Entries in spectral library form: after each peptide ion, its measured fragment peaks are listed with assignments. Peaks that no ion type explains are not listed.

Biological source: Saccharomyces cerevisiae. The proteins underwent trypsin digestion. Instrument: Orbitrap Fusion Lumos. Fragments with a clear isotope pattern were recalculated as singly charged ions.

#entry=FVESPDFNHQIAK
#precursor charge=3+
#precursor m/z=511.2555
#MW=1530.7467
|mass|norm. int.|annotation|
|---:|---:|---:|
|201.124|4|y2-NH3|
|218.150|5|y2|
|219.150|22|a2|
|247.145|4|b2|
|693.325|100|b12++|
|710.395|3|y6|
|857.463|5|y7|
|972.492|8|y8|
|1069.544|34|y9|
|1156.576|10|y10|
|1267.609|8|y11-H2O|
Chance of being right: 99%